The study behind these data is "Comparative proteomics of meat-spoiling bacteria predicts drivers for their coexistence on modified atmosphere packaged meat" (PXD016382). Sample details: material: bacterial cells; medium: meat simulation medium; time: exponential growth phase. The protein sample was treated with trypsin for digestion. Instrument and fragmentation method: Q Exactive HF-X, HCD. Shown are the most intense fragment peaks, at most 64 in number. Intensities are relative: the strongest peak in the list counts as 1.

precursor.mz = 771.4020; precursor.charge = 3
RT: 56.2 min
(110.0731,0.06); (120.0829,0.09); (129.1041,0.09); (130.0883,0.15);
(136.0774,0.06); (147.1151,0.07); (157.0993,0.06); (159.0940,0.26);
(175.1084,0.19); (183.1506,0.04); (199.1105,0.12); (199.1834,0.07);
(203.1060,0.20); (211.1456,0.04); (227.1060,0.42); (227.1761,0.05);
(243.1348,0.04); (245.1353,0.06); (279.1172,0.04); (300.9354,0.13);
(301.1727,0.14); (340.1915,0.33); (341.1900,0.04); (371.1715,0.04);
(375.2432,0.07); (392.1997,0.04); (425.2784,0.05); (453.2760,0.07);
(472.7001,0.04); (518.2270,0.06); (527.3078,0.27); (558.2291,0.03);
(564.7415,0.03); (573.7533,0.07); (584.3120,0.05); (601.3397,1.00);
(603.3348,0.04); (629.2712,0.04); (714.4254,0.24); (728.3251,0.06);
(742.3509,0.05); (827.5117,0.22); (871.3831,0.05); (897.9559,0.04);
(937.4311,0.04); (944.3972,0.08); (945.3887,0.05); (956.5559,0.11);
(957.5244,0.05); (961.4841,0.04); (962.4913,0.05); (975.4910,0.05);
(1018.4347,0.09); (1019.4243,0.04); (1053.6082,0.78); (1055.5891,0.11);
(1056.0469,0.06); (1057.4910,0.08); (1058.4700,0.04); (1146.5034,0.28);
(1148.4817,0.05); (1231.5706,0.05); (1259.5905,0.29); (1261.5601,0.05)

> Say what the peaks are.
375.24 → y3
601.34 → y5
301.17 → y5(2+)
714.43 → y6
827.51 → y7
956.56 → y8
1053.61 → y9
527.31 → y9(2+)
203.11 → b2
518.23 → b4
1018.43 → b8
1146.50 → b9
573.75 → b9(2+)
1259.59 → b10
584.31 → y5-NH3
371.17 → b3-H2O
871.38 → b7-H2O
564.74 → b9-H2O(2+)
175.11 → a2
183.15 → int. IP-CO
199.11 → int. PE-CO
211.15 → int. IP
227.11 → int. PE
340.19 → int. IPE
453.28 → int. IPEL
110.07 → Imm-H
136.08 → Imm-Y
159.09 → Imm-W

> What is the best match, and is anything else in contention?
TTWEAYHEQIPELLPESLR - secure, 99%

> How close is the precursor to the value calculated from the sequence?
The deviation from the calculated m/z of 771.3901 is +15.4 ppm.

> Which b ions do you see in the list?
b2, b4, b8, b9 and b10.

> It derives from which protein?
ATP-dependent DNA helicase RecG (recG, A0A2X0SE01, Brochothrix thermosphacta), residues 167 to 185; it is shared, with other genes numbering 1.

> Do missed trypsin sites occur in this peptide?
There are none.